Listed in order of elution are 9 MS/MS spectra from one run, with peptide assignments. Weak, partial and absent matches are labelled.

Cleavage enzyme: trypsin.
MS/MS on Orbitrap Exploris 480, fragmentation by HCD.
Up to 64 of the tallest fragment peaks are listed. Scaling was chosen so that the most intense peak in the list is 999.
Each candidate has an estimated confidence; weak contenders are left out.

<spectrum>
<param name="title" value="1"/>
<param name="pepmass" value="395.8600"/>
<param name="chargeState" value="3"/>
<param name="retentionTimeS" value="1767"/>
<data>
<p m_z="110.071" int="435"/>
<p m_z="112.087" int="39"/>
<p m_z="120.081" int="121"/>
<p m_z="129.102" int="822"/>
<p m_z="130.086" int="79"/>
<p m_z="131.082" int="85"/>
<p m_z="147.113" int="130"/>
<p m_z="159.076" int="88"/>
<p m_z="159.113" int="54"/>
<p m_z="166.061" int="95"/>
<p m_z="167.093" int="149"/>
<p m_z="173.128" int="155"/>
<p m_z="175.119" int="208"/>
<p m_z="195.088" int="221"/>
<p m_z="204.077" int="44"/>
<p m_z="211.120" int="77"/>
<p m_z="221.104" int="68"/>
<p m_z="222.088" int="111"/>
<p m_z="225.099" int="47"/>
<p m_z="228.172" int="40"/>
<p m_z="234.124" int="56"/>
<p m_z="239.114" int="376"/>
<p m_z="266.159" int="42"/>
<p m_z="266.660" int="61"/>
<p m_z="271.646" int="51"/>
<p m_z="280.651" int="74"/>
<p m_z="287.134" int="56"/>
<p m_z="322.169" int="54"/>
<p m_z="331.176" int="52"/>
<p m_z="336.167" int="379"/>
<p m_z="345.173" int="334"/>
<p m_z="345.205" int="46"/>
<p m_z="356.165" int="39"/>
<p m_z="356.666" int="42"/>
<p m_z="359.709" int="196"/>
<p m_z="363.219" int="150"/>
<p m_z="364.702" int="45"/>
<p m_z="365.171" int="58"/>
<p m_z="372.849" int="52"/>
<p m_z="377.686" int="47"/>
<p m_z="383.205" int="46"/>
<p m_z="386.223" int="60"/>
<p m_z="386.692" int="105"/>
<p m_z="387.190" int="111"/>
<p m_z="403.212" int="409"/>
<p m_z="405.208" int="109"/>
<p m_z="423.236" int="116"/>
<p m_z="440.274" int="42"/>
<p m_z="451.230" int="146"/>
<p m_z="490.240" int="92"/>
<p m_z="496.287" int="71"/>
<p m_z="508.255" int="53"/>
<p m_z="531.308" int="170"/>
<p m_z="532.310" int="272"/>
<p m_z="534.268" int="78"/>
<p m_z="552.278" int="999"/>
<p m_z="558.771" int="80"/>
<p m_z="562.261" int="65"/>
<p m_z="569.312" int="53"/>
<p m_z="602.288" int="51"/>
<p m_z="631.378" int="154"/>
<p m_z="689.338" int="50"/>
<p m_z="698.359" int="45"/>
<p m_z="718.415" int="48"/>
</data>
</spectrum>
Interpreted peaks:
- imm H, 110.071
- y1-H2O, 129.102
- y1-NH3, 130.086
- y2(2+), 131.082
- y1, 147.113
- a2, 173.128
Plausible peptides:
1. SLATHYHDNK - 60%
Measured neutral mass: 1184.558 Da

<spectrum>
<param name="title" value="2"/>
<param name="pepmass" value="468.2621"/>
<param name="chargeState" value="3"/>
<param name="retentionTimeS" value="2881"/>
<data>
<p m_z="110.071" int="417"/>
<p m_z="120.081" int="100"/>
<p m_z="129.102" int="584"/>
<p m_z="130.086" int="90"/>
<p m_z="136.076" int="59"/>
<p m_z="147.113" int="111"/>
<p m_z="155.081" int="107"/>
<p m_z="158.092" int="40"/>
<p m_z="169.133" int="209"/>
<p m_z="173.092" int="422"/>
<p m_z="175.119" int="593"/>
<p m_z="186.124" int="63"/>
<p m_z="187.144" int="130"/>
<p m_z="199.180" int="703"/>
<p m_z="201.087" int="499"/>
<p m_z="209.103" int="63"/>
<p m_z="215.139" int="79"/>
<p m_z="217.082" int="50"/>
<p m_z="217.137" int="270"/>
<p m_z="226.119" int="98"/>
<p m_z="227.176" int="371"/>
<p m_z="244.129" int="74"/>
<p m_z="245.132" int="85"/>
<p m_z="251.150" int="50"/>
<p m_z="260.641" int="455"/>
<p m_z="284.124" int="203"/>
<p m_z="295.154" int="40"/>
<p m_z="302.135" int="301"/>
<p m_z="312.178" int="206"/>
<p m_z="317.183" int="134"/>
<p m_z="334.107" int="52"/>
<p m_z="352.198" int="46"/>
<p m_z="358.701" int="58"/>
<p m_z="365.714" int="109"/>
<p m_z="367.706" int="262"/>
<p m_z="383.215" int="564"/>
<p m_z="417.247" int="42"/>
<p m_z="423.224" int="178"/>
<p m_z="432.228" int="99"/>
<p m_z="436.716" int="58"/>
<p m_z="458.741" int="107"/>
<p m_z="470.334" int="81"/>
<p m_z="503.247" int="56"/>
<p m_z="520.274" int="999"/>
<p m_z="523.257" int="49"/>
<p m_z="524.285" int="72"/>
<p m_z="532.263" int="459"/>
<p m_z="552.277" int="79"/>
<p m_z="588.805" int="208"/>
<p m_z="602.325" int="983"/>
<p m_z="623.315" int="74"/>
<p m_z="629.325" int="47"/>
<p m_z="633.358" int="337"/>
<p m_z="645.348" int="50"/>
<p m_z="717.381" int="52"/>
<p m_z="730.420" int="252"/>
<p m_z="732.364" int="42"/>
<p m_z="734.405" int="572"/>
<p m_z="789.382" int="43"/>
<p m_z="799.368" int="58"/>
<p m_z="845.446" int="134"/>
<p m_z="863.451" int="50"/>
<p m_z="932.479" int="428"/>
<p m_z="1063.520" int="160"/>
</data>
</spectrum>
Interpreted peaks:
- y1-NH3, 158.092
- y1, 175.119
- a2, 199.180
- b2, 227.176
- internal-MSD, 334.107
- y6(2+), 365.714
- y7(2+), 423.224
- y9-H2O(2+), 523.257
- y9(2+), 532.263
- y10(2+), 588.805
- y5, 602.325
- y11(2+), 645.348
- y6, 730.420
- y7, 845.446
- y8, 932.479
- y9, 1063.520
Plausible peptides:
1. ILIMSDKPQTTR - 99%
Intensity explained: 35%; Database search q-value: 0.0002; Measured neutral mass: 1401.764 Da

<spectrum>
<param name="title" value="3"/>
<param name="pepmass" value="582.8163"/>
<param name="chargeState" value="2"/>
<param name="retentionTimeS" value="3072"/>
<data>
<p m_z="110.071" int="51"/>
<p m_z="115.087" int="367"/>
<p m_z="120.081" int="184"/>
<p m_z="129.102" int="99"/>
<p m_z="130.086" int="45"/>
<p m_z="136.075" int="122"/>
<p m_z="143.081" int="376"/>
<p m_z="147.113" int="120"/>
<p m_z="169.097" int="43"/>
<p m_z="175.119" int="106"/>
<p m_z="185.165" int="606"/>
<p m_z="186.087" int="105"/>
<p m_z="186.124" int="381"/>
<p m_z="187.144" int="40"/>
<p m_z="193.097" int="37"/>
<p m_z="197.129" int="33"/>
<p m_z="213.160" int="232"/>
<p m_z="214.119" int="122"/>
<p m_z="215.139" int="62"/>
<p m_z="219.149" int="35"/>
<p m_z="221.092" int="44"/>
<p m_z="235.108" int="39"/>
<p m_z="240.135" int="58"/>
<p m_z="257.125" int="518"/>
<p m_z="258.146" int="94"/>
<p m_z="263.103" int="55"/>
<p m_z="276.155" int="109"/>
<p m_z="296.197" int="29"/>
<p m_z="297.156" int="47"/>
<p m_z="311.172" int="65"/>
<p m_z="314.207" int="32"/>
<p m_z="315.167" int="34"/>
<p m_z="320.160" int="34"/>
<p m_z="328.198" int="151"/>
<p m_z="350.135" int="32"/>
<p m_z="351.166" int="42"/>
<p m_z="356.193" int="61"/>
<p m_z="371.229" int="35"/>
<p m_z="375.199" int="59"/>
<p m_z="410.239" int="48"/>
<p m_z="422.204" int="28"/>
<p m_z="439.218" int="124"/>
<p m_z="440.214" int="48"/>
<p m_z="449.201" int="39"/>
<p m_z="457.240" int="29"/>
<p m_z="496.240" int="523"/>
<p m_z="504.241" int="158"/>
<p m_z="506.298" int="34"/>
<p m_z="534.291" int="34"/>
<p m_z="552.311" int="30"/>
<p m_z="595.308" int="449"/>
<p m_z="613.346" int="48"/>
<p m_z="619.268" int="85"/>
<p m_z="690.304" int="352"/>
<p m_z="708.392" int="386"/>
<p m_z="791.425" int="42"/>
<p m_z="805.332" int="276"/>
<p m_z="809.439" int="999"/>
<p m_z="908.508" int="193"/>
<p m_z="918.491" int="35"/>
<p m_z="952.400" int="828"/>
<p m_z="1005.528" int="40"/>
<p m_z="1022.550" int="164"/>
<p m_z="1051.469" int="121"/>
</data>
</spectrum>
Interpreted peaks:
- a2, 115.087
- y1-H2O, 129.102
- y1-NH3, 130.086
- imm Y, 136.075
- b2, 143.081
- y1, 147.113
- internal-AN, 186.087
- internal-NV-CO, 186.124
- internal-TL-CO, 187.144
- internal-GY-CO, 193.097
- internal-TL-H2O, 197.129
- internal-NV, 214.119
- internal-TL, 215.139
- internal-GY, 221.092
- b3, 257.125
- y2-H2O, 258.146
- y2, 276.155
- internal-VTL-H2O, 296.197
- internal-NVT-H2O, 297.156
- internal-VTL, 314.207
- internal-NVT, 315.167
- internal-VGY, 320.160
- a4, 328.198
- internal-GYE, 350.135
- b4, 356.193
- internal-TLVG, 371.229
- y3, 439.218
- b5-NH3, 440.214
- internal-VGYE, 449.201
- b5, 457.240
- y4, 496.240
- b6-H2O, 552.311
- y5, 595.308
- y6, 708.392
- y7-H2O, 791.425
- y7, 809.439
- y8, 908.508
- y9-NH3, 1005.528
- y9, 1022.550
Plausible peptides:
1. AANVTLVGYEK - 99%
Intensity explained: 63%; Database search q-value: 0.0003; Measured neutral mass: 1163.618 Da
Probably mixed in: IVFDADEAER, 2+, precursor 582.78. Ions: y1 175.119, b2 213.160, y3 375.199, y4 504.241, y5 619.268, y6 690.304, y7 805.332, y8 952.400, y9 1051.469

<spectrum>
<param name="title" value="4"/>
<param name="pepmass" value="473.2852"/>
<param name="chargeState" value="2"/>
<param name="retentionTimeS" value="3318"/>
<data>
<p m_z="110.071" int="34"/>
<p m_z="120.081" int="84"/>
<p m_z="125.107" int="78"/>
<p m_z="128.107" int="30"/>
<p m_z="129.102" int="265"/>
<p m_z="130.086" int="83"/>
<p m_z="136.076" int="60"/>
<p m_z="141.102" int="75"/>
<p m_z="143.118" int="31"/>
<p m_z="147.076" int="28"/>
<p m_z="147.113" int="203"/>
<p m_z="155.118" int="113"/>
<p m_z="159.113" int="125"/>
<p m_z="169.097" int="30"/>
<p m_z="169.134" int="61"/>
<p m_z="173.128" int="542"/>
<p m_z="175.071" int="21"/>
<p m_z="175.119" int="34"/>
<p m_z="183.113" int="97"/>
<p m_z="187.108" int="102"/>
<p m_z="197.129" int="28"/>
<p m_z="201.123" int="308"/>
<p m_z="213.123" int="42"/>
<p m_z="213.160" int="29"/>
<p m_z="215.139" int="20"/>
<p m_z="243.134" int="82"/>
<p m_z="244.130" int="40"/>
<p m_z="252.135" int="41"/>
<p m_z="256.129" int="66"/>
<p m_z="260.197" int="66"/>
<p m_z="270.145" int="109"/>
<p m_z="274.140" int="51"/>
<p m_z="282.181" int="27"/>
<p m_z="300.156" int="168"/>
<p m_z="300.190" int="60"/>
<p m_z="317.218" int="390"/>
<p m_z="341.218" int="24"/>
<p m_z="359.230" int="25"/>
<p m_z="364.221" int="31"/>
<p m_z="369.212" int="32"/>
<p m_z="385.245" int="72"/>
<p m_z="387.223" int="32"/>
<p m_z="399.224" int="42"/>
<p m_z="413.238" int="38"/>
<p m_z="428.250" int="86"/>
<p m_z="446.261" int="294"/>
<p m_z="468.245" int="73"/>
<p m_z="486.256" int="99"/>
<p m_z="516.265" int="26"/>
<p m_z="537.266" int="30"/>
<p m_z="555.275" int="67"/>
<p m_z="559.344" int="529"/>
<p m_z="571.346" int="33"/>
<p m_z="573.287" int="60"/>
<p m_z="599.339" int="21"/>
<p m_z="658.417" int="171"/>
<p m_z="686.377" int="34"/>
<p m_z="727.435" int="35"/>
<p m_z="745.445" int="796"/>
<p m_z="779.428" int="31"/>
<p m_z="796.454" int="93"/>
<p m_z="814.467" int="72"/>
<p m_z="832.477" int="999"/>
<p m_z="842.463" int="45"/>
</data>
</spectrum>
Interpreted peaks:
- y1-H2O, 129.102
- y1-NH3, 130.086
- internal-SS-CO, 147.076
- y1, 147.113
- internal-SV-CO, 159.113
- internal-SV-H2O, 169.097
- a2, 173.128
- internal-SS, 175.071
- b2-H2O, 183.113
- internal-SV, 187.108
- b2, 201.123
- internal-VL, 213.160
- internal-LE-CO, 215.139
- internal-LE, 243.134
- internal-SSV-H2O, 256.129
- y2, 260.197
- b3-H2O, 270.145
- internal-SSV, 274.140
- internal-LEG, 300.156
- y3-NH3, 300.190
- y3, 317.218
- a4, 359.230
- y7-H2O(2+), 364.221
- b4-H2O, 369.212
- b4, 387.223
- internal-VLEG, 399.224
- internal-LEGI, 413.238
- y4-H2O, 428.250
- y4, 446.261
- y5, 559.344
- y6, 658.417
- b7, 686.377
- y7-H2O, 727.435
- y7, 745.445
- y8-H2O, 814.467
- y8, 832.477
Plausible peptides:
1. LSSVLEGIK - 99%
Intensity explained: 81%; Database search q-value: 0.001; Measured neutral mass: 944.556 Da

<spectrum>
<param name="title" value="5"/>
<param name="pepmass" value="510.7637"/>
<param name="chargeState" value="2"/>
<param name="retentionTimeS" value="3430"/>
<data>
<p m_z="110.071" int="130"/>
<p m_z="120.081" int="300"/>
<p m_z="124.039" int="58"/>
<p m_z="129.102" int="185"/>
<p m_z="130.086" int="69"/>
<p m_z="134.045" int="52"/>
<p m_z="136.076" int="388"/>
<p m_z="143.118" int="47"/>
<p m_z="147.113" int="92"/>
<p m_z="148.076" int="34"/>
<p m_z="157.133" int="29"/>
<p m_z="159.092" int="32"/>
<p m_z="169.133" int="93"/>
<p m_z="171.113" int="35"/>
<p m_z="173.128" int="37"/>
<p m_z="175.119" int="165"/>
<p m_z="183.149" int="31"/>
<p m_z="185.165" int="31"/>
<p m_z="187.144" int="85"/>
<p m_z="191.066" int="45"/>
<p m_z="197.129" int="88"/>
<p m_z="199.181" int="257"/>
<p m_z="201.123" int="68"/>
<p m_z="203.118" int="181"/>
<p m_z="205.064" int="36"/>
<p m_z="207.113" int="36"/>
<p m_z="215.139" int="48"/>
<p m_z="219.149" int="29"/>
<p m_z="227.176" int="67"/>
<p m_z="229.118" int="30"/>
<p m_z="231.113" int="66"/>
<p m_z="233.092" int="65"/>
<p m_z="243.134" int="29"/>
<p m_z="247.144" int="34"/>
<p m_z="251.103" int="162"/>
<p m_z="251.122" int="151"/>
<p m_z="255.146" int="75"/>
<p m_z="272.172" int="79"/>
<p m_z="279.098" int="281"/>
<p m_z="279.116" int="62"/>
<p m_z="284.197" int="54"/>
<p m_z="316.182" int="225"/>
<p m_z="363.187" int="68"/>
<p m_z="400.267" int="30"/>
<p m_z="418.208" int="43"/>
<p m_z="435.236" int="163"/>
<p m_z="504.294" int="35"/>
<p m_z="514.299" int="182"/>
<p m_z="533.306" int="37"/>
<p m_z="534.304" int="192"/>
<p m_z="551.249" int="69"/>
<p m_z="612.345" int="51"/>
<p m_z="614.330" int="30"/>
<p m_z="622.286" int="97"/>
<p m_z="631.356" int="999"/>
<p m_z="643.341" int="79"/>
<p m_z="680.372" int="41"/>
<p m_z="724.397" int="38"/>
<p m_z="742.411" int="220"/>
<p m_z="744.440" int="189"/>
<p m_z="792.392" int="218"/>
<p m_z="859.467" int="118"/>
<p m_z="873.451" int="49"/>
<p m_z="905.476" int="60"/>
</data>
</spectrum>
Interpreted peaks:
- imm F, 120.081
- y1, 175.119
- a2, 251.122
- b2, 279.116
- y4, 514.299
- y5, 643.341
- y6-H2O, 724.397
- y6, 742.411
- y7, 873.451
Plausible peptides:
1. FMVEPLER - 99%
Intensity explained: 18%; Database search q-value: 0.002; Measured neutral mass: 1019.513 Da

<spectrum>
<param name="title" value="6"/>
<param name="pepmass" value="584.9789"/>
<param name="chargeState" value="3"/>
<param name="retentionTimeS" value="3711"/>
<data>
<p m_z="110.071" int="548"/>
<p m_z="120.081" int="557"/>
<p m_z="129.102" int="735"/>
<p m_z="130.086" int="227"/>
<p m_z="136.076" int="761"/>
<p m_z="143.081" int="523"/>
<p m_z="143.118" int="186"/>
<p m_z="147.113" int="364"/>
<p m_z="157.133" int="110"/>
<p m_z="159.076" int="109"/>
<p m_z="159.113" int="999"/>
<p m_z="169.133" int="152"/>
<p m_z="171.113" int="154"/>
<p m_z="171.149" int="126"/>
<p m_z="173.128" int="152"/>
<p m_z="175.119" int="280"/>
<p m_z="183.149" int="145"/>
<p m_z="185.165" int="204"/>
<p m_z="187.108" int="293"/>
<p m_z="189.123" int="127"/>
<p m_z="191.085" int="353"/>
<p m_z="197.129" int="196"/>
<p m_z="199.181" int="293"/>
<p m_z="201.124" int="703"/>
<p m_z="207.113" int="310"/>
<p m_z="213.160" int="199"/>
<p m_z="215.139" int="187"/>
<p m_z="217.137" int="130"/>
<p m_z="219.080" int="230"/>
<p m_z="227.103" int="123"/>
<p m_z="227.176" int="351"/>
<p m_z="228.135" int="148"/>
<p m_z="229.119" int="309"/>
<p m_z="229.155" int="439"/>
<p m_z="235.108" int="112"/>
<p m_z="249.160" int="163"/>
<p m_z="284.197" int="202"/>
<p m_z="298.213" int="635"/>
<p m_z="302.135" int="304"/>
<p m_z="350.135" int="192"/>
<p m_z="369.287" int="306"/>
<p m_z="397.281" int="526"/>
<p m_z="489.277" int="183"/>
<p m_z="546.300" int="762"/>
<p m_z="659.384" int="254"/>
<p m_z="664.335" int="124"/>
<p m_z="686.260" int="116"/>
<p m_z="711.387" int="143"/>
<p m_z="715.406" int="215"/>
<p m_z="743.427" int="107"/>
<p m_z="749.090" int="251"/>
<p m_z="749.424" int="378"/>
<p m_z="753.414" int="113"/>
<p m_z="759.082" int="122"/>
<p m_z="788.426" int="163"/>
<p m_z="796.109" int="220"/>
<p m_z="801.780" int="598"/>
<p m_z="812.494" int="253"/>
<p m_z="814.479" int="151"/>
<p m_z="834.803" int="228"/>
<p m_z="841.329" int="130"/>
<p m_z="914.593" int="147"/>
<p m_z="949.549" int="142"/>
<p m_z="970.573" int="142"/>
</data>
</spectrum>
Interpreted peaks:
- imm H, 110.071
- y1-H2O, 129.102
- y1-NH3, 130.086
- y1, 147.113
- a2, 191.085
- b2, 219.080
- y12(2+), 711.387
- y7, 812.494
- y8, 949.549
Plausible peptides:
1. SMITEEIHLNPVLEK - 90%
Intensity explained: 17%; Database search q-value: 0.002; Measured neutral mass: 1751.915 Da

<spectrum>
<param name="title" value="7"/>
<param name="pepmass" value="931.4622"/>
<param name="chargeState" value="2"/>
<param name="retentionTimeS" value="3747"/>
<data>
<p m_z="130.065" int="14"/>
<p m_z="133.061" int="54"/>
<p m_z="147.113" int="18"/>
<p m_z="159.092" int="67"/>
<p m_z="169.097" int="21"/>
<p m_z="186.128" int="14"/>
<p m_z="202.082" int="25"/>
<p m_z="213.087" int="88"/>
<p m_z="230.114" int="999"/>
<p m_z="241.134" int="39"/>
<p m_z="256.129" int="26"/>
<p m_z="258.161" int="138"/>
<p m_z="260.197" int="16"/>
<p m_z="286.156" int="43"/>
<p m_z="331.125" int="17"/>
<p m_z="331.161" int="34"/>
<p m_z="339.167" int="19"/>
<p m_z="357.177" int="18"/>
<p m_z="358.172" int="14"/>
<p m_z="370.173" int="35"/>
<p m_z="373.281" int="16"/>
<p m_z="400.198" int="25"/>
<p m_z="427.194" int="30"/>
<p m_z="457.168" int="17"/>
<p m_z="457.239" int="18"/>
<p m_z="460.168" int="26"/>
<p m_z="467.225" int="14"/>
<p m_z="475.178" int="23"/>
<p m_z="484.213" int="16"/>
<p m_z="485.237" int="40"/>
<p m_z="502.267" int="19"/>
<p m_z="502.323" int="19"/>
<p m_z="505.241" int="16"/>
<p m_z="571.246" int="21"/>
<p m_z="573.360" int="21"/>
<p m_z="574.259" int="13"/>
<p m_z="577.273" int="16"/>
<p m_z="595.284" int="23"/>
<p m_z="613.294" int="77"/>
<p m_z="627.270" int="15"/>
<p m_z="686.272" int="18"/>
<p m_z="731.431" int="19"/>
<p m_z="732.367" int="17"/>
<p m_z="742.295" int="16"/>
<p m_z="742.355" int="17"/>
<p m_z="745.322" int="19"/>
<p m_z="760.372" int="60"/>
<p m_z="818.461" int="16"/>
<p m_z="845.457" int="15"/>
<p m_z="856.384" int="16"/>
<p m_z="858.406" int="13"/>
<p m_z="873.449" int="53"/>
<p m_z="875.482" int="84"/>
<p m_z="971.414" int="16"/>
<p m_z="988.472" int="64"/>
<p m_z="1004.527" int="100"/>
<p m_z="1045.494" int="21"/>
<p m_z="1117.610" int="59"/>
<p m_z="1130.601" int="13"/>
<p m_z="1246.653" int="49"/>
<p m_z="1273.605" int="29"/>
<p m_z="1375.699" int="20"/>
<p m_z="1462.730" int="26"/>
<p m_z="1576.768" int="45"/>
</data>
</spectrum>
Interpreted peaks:
- y1, 147.113
- imm W, 159.092
- internal-SAA, 230.114
- a2, 258.161
- y2, 260.197
- b2, 286.156
- internal-NSE, 331.125
- y3, 373.281
- b3, 400.198
- internal-NSEE, 460.168
- y4, 502.323
- y5, 573.360
- y7, 731.431
- b6, 745.322
- y8, 818.461
- b7, 858.406
- y9, 875.482
- y10, 1004.527
- y11, 1117.610
- y12, 1246.653
- y13, 1375.699
- y14, 1462.730
- y15, 1576.768
Plausible peptides:
1. WVNSEEIEGSSAAELLK - 99%
Intensity explained: 62%; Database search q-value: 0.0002; Measured neutral mass: 1860.910 Da

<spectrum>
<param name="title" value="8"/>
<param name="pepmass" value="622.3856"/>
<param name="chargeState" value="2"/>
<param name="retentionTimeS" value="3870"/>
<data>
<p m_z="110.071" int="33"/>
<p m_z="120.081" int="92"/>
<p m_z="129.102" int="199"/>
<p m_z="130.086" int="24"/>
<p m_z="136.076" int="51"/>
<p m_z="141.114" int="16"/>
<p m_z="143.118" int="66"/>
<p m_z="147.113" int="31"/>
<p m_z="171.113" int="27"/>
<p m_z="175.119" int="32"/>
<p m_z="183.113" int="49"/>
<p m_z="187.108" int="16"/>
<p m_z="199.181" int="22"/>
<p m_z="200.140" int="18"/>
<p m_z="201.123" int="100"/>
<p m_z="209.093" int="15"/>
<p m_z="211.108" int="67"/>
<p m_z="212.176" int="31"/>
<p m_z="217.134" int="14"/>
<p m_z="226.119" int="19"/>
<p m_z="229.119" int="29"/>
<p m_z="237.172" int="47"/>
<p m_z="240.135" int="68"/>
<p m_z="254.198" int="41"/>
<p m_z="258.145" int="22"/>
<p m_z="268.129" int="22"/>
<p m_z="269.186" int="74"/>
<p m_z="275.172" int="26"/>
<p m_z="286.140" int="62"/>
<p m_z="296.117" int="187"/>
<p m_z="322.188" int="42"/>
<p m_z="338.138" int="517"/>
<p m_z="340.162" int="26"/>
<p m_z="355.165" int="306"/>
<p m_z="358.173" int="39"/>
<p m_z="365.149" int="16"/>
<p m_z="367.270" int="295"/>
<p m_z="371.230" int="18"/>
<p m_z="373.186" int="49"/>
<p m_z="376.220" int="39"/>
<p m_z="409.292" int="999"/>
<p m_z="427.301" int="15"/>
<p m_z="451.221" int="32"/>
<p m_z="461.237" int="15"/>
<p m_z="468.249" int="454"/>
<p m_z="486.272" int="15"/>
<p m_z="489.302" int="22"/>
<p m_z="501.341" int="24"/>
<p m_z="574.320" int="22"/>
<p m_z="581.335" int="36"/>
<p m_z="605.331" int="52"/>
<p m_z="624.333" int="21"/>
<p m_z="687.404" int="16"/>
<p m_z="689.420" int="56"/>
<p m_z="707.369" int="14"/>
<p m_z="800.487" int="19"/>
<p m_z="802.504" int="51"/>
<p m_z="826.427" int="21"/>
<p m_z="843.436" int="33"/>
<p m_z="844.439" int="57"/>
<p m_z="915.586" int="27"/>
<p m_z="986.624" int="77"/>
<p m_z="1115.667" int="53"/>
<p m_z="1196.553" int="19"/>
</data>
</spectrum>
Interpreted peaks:
- y1-H2O, 129.102
- y1-NH3, 130.086
- y1, 147.113
- y2-H2O, 200.140
- y2-NH3, 201.123
- b2-H2O, 240.135
- b2, 258.145
- y3, 275.172
- y4, 376.220
- y5, 489.302
- y7, 689.420
- y8, 802.504
- y9, 915.586
- y10, 986.624
- y11, 1115.667
Plausible peptides:
1. KEALLSLLTGAK - 90%
Intensity explained: 16%; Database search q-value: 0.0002; Measured neutral mass: 1242.757 Da

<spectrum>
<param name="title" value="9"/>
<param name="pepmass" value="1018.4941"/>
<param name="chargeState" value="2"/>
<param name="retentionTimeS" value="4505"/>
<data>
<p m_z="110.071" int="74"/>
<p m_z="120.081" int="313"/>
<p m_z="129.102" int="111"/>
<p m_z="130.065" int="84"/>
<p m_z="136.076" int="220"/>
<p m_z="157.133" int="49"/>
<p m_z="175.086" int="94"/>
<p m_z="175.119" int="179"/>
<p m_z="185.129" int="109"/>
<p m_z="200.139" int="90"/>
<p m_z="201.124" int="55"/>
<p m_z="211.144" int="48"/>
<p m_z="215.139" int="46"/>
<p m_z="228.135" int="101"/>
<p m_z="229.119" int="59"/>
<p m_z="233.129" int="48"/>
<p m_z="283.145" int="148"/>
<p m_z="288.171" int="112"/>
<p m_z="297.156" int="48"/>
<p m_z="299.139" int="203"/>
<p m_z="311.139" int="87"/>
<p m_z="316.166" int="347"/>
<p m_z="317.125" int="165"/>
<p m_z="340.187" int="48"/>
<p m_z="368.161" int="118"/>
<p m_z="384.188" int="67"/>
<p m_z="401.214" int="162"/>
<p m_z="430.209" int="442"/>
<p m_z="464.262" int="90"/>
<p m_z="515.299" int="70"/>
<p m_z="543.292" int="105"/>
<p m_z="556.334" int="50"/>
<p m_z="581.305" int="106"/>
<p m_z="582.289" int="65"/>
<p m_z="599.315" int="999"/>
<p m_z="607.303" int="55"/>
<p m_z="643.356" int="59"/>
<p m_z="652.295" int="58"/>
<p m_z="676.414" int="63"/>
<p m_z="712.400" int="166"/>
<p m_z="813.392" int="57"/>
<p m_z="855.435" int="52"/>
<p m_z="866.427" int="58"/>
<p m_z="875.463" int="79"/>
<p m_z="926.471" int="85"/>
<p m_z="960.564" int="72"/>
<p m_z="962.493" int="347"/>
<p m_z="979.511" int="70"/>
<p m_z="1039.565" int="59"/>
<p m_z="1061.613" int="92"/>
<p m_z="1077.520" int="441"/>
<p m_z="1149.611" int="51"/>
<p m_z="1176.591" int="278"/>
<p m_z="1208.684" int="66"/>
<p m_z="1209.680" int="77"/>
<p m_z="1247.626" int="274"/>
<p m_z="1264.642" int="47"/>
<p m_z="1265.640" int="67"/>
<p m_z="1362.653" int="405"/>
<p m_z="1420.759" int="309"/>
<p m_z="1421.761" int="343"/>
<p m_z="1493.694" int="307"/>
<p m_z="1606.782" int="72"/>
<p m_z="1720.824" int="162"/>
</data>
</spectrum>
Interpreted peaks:
- imm Y, 136.076
- y1, 175.119
- internal-NL-CO, 200.139
- internal-IP, 211.144
- internal-NL, 228.135
- a2, 288.171
- b2, 316.166
- internal-W(+15.99)N, 317.125
- y3-NH3, 384.188
- y3, 401.214
- b3, 430.209
- a4, 515.299
- b4, 543.292
- y5-H2O, 581.305
- y5-NH3, 582.289
- y5, 599.315
- y6, 712.400
- y7, 875.463
- y8, 962.493
- y9, 1077.520
- y10, 1176.591
- y11, 1247.626
- y12, 1362.653
- y13, 1493.694
- y14, 1606.782
- y15, 1720.824
Plausible peptides:
1. IW(+15.99)NLMDAVDSYIPTPER - 99%
Intensity explained: 62%; Measured neutral mass: 2034.974 Da
Probably mixed in: YFGVDGMDGILTLENFDK, 2+, precursor 1017.48. Ions: b2 311.139, b3 368.161, y5 652.295, y7 866.427, y8 979.511, y10 1149.611, y11 1264.642